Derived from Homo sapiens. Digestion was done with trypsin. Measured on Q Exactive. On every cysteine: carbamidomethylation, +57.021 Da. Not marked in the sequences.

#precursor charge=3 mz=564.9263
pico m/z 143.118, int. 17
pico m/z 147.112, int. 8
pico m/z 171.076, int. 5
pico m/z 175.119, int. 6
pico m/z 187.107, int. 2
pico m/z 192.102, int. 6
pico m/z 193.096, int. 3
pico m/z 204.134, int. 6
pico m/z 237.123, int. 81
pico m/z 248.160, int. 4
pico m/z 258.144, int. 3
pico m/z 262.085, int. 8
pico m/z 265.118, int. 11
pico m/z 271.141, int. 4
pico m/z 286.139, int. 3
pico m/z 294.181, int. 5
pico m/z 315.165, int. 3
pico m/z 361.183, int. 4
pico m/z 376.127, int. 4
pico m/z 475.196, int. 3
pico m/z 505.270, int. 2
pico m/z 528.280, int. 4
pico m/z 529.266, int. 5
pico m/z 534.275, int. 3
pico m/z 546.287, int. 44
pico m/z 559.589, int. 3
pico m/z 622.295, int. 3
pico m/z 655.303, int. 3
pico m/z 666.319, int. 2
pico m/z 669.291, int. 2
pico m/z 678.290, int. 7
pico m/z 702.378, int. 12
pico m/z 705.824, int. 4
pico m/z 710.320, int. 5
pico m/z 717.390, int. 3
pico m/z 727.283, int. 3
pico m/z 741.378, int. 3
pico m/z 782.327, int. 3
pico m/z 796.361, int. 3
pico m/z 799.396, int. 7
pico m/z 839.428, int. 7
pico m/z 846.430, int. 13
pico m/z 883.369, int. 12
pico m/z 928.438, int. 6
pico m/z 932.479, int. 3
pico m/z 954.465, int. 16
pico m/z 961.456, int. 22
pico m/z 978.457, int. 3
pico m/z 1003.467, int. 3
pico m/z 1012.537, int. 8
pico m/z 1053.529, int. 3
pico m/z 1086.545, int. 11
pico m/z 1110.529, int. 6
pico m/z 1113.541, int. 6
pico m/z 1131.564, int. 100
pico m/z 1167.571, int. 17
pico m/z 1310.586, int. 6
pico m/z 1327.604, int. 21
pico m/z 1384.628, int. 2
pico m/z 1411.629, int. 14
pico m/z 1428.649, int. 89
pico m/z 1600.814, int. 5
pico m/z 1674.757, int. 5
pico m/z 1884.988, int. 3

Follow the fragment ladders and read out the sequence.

Neutral precursor mass: 1691.757 Da, from m/z 564.9263 at charge 3+.

y series, read from the C-terminus, beginning at water plus a proton (19.018):
y1 147.112: +128.094 = K
y2 248.160: +101.048 = T
y? 546.287: +298.127 = a gap that this step does not resolve
y? 702.378: +156.091 = a gap (could be R, or G + V, in either order)
y? 839.428: +137.050 = H
y? 954.465: +115.037 = D
y? 1053.529: +99.064 = V
y? 1167.571: +114.042 = N
y? 1327.604: +160.033 = C(+57.02)
y? 1428.649: +101.045 = T
Delta mass, final y ion to intact peptide (MH+): 264.12 = a gap (could be T + Y, in either order)

Sequence with mass gaps: (264.12 Da)TCNVDH(156.091 Da)(298.127 Da)TK.

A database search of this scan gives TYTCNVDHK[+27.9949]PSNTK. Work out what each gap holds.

264.12: TY, 264.111 by calculation
156.091: K[+27.9949], 156.090 by calculation
298.127: PSN, 298.128 by calculation
Whole peptide: calculated 1691.757 Da, measured 1691.757.

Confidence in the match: 90%
Interpreted peaks: 1428.649 y12; 237.123 a2; 546.287 y5; 1327.604 y11; 1167.571 y10; 954.465 y8; 1411.629 y12-NH3; 702.378 y6; 265.118 b2; 147.112 y1; 262.085 internal TC; 839.428 y7; 1310.586 y11-NH3; 529.266 y5-NH3; 376.127 internal TCN; 248.160 y2; 528.280 y5-H2O; 705.824 y12-H2O++; 475.196 internal TCNV; 796.361 y13++; 655.303 y11-H2O++; 1053.529 y9